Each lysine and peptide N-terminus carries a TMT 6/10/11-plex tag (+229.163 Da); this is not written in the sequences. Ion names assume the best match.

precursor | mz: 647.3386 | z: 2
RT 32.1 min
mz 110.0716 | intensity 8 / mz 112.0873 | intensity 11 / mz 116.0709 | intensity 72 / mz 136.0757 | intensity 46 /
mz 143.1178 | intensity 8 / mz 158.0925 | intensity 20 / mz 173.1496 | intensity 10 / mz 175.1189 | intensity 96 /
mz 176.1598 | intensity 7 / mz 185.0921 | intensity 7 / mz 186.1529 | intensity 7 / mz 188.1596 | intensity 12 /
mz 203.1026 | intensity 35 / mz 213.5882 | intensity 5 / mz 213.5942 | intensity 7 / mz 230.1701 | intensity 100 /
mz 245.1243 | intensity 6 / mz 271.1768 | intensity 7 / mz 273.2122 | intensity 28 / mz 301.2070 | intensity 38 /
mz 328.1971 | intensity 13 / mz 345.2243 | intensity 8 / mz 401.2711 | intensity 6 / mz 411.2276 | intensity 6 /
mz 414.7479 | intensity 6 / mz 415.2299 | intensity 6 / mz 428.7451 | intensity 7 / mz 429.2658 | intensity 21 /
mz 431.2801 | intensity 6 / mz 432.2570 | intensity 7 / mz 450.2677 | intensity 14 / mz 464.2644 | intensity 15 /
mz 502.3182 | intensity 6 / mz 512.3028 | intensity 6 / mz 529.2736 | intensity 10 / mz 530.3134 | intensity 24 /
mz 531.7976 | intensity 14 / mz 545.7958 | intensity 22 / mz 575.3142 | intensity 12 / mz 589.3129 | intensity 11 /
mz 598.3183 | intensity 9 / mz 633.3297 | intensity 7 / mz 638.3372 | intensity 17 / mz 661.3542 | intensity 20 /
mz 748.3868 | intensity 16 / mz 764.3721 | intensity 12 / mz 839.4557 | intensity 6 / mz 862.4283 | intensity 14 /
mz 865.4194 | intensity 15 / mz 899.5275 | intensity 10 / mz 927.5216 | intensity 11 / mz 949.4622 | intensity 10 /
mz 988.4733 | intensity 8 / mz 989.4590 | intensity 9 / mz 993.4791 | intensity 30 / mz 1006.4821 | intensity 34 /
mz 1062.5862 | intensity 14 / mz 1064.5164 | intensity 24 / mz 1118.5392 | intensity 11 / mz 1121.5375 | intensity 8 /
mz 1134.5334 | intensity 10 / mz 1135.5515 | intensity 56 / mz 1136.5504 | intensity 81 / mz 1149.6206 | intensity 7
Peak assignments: cleaved tag 230.17, y1 175.12, b1 301.21, b8 1006.48, y9 993.48, a1 273.21, b3 530.31, b2 429.27, y1-17 158.09, b4 661.35, parent-18^2+ 638.34, b5 748.39, y8 865.42, b6 862.43, y3-17 328.20, y7 764.37, immonium R-17 112.09, b7 949.46, y5-17 529.27, b8-17 989.46, y3 345.22, b8-18 988.47, y6 633.33, y2-17 271.18, y4 432.26, a2 401.27, b3-18 512.30, y4-17 415.23, a3 502.32
Possible identities:
- AQTMSNSGIR (confidence 0.99)
Formula: C49[13C]4H93N16[15N]O18S; Monoisotopic mass: 1292.6710 Da; Explained intensity: 50%; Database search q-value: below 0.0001; Protein: Aminoacyl tRNA synthetase complex interacting multifunctional protein 1 (AIMP1, F7B5V4); Protein positions: 321-330; Protein's organism: Equus caballus; Measured neutral mass: 1292.663 Da; Order taken from the database: none

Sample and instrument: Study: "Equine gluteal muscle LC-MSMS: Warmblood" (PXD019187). The sample comes from Equus caballus. The sample: strain: Warmblood; material: gluteus medius muscle; mixed groups: myofibrillar myopathy and control horses in one TMT10 set; extract: RIPA buffer protein extract, tryptic peptides. Digestion: trypsin. The data come from Q Exactive HF.